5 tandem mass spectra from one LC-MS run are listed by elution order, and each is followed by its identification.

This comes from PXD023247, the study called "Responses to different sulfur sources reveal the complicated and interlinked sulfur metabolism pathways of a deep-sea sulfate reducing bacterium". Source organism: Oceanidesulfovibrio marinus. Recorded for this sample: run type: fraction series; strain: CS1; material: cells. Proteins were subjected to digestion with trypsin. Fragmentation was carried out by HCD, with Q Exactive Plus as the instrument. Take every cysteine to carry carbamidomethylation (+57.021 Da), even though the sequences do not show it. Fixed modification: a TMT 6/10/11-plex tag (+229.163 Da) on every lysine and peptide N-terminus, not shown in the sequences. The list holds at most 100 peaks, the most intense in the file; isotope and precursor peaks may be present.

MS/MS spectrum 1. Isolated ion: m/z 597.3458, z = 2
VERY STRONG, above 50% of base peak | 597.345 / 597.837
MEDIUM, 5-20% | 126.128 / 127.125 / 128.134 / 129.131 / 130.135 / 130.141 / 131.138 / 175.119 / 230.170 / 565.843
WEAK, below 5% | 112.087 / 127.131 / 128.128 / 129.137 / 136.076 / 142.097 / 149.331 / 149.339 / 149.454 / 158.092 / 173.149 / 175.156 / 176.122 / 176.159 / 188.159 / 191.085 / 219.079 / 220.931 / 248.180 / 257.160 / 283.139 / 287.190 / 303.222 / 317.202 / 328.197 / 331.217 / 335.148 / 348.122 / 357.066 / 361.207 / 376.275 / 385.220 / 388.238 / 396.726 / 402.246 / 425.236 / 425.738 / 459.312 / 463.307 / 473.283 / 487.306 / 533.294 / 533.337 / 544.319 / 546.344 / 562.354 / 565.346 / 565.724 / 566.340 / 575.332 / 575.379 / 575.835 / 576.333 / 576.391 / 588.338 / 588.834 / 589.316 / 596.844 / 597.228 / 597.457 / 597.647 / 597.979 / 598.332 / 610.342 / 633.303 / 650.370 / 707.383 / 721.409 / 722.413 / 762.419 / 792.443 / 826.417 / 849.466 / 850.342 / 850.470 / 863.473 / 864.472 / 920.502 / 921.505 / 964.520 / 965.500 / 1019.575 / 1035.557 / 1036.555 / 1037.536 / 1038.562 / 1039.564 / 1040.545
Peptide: TGVYAAGAVR (very strong)
Fragment assignments: 112.09 -> immonium R-NH3 | 126.13 -> tag reporter | 127.13 -> tag reporter | 127.13 -> tag reporter | 128.13 -> tag reporter | 128.13 -> tag reporter | 129.13 -> tag reporter | 129.14 -> tag reporter | 130.14 -> tag reporter | 130.14 -> tag reporter | 131.14 -> tag reporter | 136.08 -> immonium Y | 158.09 -> y1-NH3 | 175.12 -> y1 | 176.12 -> y1+i | 230.17 -> tag ion | 257.16 -> y2-NH3 | 303.22 -> a1 | 328.20 -> y3-NH3 | 331.22 -> b1 | 385.22 -> y4-NH3 | 388.24 -> b2 | 402.25 -> y4 | 459.31 -> a3 | 473.28 -> y5 | 487.31 -> b3 | 544.32 -> y6 | 588.34 -> precursor-H2O(2+) | 597.35 -> precursor(2+) | 650.37 -> b4 | 707.38 -> y7 | 721.41 -> b5 | 722.41 -> b5+i | 792.44 -> b6 | 849.47 -> b7 | 850.47 -> b7+i | 863.47 -> y9 | 864.47 -> y9+i | 920.50 -> b8 | 921.51 -> b8+i | 1019.58 -> b9

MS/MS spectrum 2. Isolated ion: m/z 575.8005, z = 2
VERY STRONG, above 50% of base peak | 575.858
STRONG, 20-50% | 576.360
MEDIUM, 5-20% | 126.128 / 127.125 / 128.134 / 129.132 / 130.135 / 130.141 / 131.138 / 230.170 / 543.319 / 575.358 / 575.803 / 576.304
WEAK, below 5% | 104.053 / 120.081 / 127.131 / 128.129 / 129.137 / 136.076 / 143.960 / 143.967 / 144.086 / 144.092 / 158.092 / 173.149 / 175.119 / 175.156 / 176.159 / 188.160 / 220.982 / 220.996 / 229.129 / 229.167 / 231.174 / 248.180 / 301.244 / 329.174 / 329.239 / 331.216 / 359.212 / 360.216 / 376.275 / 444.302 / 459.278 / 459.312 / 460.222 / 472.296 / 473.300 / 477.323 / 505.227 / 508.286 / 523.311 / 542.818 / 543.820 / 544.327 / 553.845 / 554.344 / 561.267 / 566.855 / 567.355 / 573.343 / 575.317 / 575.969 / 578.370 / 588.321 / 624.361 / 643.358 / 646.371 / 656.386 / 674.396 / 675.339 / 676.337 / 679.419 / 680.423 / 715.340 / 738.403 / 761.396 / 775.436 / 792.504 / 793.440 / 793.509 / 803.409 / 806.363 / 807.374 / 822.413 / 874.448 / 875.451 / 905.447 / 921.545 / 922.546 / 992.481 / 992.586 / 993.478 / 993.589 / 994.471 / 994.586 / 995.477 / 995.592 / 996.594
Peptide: CDAVMVAR (strong)
Fragment assignments: 104.05 -> immonium M | 126.13 -> tag reporter | 127.13 -> tag reporter | 127.13 -> tag reporter | 128.13 -> tag reporter | 128.13 -> tag reporter | 129.13 -> tag reporter | 129.14 -> tag reporter | 130.14 -> tag reporter | 130.14 -> tag reporter | 131.14 -> tag reporter | 158.09 -> y1-NH3 | 175.12 -> y1 | 229.13 -> y2-NH3 | 230.17 -> tag ion | 231.17 -> tag ion+i | 505.23 -> b2 | 575.80 -> precursor(2+) | 576.30 -> precursor(2+)+i | 646.37 -> y6 | 675.34 -> b4 | 676.34 -> b4+i | 761.40 -> y7 | 806.36 -> b5 | 905.45 -> b6

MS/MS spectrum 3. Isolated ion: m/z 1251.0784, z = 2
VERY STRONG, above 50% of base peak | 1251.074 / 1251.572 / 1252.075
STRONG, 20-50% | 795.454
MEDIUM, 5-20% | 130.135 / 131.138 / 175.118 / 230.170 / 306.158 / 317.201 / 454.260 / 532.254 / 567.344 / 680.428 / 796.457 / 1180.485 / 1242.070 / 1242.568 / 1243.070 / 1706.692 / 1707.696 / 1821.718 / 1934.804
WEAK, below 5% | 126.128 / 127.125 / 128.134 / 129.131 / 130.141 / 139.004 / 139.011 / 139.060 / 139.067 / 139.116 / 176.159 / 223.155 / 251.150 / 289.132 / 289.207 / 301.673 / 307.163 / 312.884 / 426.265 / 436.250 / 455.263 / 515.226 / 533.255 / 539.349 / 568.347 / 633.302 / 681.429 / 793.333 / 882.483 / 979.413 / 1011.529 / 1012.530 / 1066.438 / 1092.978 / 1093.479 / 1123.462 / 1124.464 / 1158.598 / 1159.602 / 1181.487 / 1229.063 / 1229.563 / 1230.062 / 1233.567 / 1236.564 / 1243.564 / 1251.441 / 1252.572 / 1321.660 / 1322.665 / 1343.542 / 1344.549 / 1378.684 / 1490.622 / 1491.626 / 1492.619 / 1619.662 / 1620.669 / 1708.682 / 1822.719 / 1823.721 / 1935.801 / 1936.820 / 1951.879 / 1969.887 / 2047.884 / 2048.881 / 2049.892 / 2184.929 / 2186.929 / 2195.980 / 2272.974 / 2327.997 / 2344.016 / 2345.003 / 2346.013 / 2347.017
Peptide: SHIIDSEFYGGSWCTPEMR (very strong)
Fragment assignments: 126.13 -> tag reporter | 127.13 -> tag reporter | 128.13 -> tag reporter | 129.13 -> tag reporter | 130.14 -> tag reporter | 130.14 -> tag reporter | 131.14 -> tag reporter | 175.12 -> y1 | 223.16 -> HI-CO internal | 230.17 -> tag ion | 251.15 -> HI internal | 289.13 -> y2-NH3 | 289.21 -> a1 | 306.16 -> y2 | 307.16 -> y2+i | 317.20 -> b1 | 426.27 -> a2 | 436.25 -> b2-H2O | 454.26 -> b2 | 455.26 -> b2+i | 515.23 -> y4-NH3 | 532.25 -> y4 | 533.26 -> y4+i | 539.35 -> a3 | 567.34 -> b3 | 568.35 -> b3+i | 633.30 -> y5 | 680.43 -> b4 | 681.43 -> b4+i | 793.33 -> y6 | 795.45 -> b5 | 796.46 -> b5+i | 882.48 -> b6 | 979.41 -> y7 | 1011.53 -> b7 | 1012.53 -> b7+i | 1066.44 -> y8 | 1092.98 -> y18(2+) | 1093.48 -> y18(2+)+i | 1123.46 -> y9 | 1124.46 -> y9+i | 1158.60 -> b8 | 1159.60 -> b8+i | 1180.49 -> y10 | 1181.49 -> y10+i | 1242.07 -> precursor-H2O(2+) | 1242.57 -> precursor-H2O(2+)+i | 1243.07 -> precursor-H2O(2+)+2i | 1243.56 -> precursor-H2O(2+)+3i | 1251.07 -> precursor(2+) | 1251.57 -> precursor(2+)+i | 1252.08 -> precursor(2+)+2i | 1252.57 -> precursor(2+)+3i | 1321.66 -> b9 | 1322.67 -> b9+i | 1343.54 -> y11 | 1344.55 -> y11+i | 1378.68 -> b10 | 1490.62 -> y12 | 1491.63 -> y12+i | 1492.62 -> y12+2i | 1619.66 -> y13 | 1620.67 -> y13+i | 1706.69 -> y14 | 1707.70 -> y14+i | 1821.72 -> y15 | 1822.72 -> y15+i | 1823.72 -> y15+2i | 1934.80 -> y16 | 1935.80 -> y16+i | 1936.82 -> y16+2i | 1951.88 -> b15-H2O | 1969.89 -> b15 | 2047.88 -> y17 | 2048.88 -> y17+i | 2049.89 -> y17+2i | 2184.93 -> y18 | 2195.98 -> b17

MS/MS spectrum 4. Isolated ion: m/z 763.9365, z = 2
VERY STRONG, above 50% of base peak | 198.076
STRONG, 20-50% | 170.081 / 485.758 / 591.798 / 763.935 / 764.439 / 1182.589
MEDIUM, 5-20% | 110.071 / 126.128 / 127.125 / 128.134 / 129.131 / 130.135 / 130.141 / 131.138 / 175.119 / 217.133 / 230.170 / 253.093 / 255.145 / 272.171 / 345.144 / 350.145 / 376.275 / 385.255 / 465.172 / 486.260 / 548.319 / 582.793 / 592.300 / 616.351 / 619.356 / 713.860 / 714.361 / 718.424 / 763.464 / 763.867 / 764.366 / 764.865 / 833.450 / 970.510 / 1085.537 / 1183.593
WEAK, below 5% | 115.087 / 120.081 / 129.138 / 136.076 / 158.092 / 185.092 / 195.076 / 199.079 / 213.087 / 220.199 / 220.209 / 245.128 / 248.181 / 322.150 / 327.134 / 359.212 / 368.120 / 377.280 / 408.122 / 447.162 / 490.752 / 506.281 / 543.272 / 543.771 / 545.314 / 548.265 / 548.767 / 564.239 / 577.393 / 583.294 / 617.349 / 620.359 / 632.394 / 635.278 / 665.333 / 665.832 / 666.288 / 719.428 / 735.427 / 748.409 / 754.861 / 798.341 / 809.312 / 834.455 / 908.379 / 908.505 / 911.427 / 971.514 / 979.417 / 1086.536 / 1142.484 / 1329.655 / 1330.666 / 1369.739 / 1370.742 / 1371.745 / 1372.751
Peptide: EFLEFQQK (strong)
Fragment assignments: 120.08 -> immonium F | 126.13 -> tag reporter | 127.13 -> tag reporter | 128.13 -> tag reporter | 129.13 -> tag reporter | 129.14 -> tag reporter | 130.14 -> tag reporter | 130.14 -> tag reporter | 131.14 -> tag reporter | 230.17 -> tag ion | 359.21 -> b1 | 376.28 -> y1 | 377.28 -> y1+i | 506.28 -> b2 | 632.39 -> y3 | 748.41 -> b4 | 763.94 -> precursor(2+) | 764.44 -> precursor(2+)+i | 908.51 -> y5

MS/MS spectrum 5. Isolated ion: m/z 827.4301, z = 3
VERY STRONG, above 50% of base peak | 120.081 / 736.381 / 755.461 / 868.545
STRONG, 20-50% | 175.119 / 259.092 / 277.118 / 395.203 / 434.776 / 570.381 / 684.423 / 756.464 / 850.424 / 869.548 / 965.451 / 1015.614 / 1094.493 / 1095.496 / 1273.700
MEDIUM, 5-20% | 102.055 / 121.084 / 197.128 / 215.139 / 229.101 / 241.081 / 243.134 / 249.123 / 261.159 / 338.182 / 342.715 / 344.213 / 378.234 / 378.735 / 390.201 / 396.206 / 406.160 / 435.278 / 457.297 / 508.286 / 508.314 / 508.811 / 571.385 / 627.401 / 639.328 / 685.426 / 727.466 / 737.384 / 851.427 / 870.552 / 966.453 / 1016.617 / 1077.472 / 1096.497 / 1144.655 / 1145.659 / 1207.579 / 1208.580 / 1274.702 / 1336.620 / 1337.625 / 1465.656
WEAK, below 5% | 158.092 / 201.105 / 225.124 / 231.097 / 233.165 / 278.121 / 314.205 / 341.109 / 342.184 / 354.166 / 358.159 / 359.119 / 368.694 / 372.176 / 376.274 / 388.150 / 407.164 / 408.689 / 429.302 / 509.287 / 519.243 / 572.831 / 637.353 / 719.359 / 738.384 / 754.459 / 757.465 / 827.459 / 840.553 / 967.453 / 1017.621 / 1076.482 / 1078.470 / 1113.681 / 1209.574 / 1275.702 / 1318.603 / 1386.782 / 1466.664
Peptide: NLIGGALFEEIEDNPMLGYR (very strong)
Fragment assignments: 102.06 -> immonium E | 120.08 -> immonium F | 121.08 -> immonium F+i | 158.09 -> y1-NH3 | 175.12 -> y1 | 201.11 -> PM-CO internal | 215.14 -> EI-CO internal | 225.12 -> EI-H2O internal | 229.10 -> PM internal | 231.10 -> EE-CO internal | 233.17 -> LF-CO internal | 241.08 -> EE-H2O internal | 243.13 -> EI internal | 249.12 -> FE-CO internal | 259.09 -> EE internal | 261.16 -> LF internal | 277.12 -> FE internal | 278.12 -> FE internal+i | 338.18 -> y2 | 341.11 -> EDN-H2O internal | 342.18 -> PML internal | 344.21 -> b1 | 354.17 -> EEI-H2O internal | 358.16 -> IED internal | 359.12 -> EDN internal | 368.69 -> y6(2+) | 372.18 -> EEI internal | 388.15 -> FEE-H2O internal | 390.20 -> LFE internal | 395.20 -> y3 | 396.21 -> y3+i | 406.16 -> FEE internal | 407.16 -> FEE internal+i | 429.30 -> a2 | 457.30 -> b2 | 508.29 -> y4 | 509.29 -> y4+i | 519.24 -> LFEE internal | 570.38 -> b3 | 571.39 -> b3+i | 627.40 -> b4 | 639.33 -> y5 | 684.42 -> b5 | 685.43 -> b5+i | 719.36 -> y6-NH3 | 727.47 -> a6 | 736.38 -> y6 | 737.38 -> y6+i | 738.38 -> y6+2i | 755.46 -> b6 | 756.46 -> b6+i | 757.47 -> b6+2i | 840.55 -> a7 | 850.42 -> y7 | 851.43 -> y7+i | 868.55 -> b7 | 869.55 -> b7+i | 870.55 -> b7+2i | 965.45 -> y8 | 966.45 -> y8+i | 967.45 -> y8+2i | 1015.61 -> b8 | 1016.62 -> b8+i | 1017.62 -> b8+2i | 1076.48 -> y9-H2O | 1077.47 -> y9-NH3 | 1078.47 -> y9-NH3+i | 1094.49 -> y9 | 1095.50 -> y9+i | 1096.50 -> y9+2i | 1144.66 -> b9 | 1145.66 -> b9+i | 1207.58 -> y10 | 1208.58 -> y10+i | 1209.57 -> y10+2i | 1273.70 -> b10 | 1274.70 -> b10+i | 1275.70 -> b10+2i | 1318.60 -> y11-H2O | 1336.62 -> y11 | 1337.63 -> y11+i | 1386.78 -> b11 | 1465.66 -> y12 | 1466.66 -> y12+i